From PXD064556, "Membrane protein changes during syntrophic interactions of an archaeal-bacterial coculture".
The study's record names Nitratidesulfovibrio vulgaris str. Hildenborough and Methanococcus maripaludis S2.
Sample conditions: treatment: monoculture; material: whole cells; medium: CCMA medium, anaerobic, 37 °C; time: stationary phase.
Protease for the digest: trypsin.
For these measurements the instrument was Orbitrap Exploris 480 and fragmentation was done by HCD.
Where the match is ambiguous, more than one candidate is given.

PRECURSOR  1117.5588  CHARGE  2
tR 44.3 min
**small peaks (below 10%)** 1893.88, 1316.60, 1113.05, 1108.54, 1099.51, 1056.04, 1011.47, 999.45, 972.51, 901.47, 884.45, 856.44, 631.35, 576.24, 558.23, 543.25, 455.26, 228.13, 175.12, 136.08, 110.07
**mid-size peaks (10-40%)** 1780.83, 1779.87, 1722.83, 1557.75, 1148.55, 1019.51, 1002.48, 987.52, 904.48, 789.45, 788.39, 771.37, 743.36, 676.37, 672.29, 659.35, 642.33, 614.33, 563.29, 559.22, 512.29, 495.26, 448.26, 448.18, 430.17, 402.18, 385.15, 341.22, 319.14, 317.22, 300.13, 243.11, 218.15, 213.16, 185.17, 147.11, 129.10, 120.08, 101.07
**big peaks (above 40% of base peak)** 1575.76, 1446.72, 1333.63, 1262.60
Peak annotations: [(147.11, "y1"), (218.15, "y2"), (317.22, "y3"), (448.26, "y4"), (563.29, "y5"), (676.37, "y6"), (789.45, "y7"), (904.48, "y8"), (1019.51, "y9"), (1148.55, "y10"), (1262.60, "y11"), (1333.63, "y12"), (1446.72, "y13"), (1575.76, "y14"), (1722.83, "y15"), (1779.87, "y16"), (1893.88, "y17"), (1011.47, "y18²⁺"), (213.16, "b2"), (341.22, "b3"), (455.26, "b4"), (512.29, "b5"), (659.35, "b6"), (788.39, "b7"), (901.47, "b8"), (972.51, "b9"), (129.10, "y1-H2O"), (1002.48, "y9-NH3"), (1316.60, "y12-NH3"), (1557.75, "y14-H2O"), (495.26, "b5-NH3"), (642.33, "b6-NH3"), (771.37, "b7-NH3"), (884.45, "b8-NH3"), (185.17, "a2"), (1108.54, "prec-H2O²⁺"), (228.13, "int. VQ"), (243.11, "int. QN"), (319.14, "int. NGF"), (448.18, "int. NGFE"), (101.07, "Imm-Q"), (120.08, "Imm-F")]
Interpretation: LVQNGFELANEDDILDMVAK
Match confidence: firm
Error: +4.2 ppm; Matched intensity: 79%; Bond coverage: 18 of 19; Protein's organism: Methanococcus maripaludis; Neutral mass: 2233.103 Da; Stretches of unproven order: L1-V2